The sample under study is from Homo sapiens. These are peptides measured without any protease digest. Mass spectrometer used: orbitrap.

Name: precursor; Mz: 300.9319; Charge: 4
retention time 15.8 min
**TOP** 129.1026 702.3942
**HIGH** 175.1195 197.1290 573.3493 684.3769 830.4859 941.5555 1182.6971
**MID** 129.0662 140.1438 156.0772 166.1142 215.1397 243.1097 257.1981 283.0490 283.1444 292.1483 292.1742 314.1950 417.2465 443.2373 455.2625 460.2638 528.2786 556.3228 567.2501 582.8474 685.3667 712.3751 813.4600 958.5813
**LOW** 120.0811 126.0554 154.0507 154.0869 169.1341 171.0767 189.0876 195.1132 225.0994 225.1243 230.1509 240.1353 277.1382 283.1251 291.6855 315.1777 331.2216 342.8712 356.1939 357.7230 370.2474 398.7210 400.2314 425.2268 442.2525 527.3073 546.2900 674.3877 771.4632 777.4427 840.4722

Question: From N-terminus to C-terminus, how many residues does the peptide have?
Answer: The peptide is 9 residues long.

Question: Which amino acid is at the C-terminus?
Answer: Arginine, R.

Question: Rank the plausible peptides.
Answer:
* EIKKEIERR: 99%

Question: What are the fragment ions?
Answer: 166.11 -> y2++, 175.12 -> y1, 215.14 -> a2, 225.12 -> b2-H2O, 257.20 -> KK internal, 314.20 -> y2-NH3, 331.22 -> y2, 342.87 -> b8+++, 442.25 -> y3-H2O, 443.24 -> y3-NH3, 460.26 -> y3, 528.28 -> EIER internal, 556.32 -> y4-NH3, 573.35 -> y4, 684.38 -> y5-H2O, 685.37 -> y5-NH3, 702.39 -> y5, 813.46 -> y6-NH3, 830.49 -> y6, 941.56 -> y7-NH3, 958.58 -> y7

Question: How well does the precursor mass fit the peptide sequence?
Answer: The theoretical m/z is 300.9319, which gives an error of -0.1 ppm.

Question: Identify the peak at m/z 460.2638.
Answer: It is y3 at m/z 460.2638: the last 3 residues (ERR), charge 1+.

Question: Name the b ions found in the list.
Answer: b8.

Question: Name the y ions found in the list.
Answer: y1, y2, y3, y4, y5, y6 and y7.